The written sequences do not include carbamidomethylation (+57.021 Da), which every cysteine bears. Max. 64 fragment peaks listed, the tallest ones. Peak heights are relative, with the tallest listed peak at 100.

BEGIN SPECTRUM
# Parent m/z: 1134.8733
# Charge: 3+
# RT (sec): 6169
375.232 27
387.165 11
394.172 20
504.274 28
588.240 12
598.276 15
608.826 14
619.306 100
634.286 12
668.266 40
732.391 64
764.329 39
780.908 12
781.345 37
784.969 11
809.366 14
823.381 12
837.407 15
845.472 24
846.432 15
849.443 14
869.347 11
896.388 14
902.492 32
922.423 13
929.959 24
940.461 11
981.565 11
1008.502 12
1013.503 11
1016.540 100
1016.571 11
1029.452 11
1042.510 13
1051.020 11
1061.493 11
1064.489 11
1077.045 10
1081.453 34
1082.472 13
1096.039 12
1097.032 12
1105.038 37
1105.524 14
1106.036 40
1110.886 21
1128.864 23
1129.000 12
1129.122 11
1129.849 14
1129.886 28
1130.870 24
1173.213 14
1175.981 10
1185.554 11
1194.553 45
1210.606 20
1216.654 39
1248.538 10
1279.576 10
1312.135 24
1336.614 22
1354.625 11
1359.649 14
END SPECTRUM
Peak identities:
mz,ion
375.232,y_3
504.274,y_4
608.826,y_11(2+)
619.306,y_5
668.266,b_5
732.391,y_6
764.329,b_6-NH3
780.908,y_14(2+)
781.345,b_6
845.472,y_7
902.492,y_8
929.959,y_17-NH3(2+)
1016.540,y_9
1081.453,b_9
1096.039,y_20-H2O(2+)
1105.038,y_20(2+)
1128.864,p-H2O(3+)
1194.553,b_10
1216.654,y_11
1248.538,b_11-NH3
1359.649,y_25-NH3(2+)
Peptide candidates:
  DFNQYLNDAIADFSVENTESLNGLLDELSR [90%]
Molecular formula: C147H224N38O55 | Monoisotopic mass: 3401.5899 Da | Mass error: +2.4 ppm | Intensity explained: 55% | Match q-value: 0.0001 | Residues whose order the peaks leave open: D1-Y5, N7-A9, A11-E16, N17-E19, S20-L21, L28-R30

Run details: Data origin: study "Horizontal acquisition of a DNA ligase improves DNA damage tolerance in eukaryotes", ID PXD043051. Taxonomy: Adineta vaga. The protein sample was treated with trypsin for digestion. Instrument for these spectra: timsTOF Pro.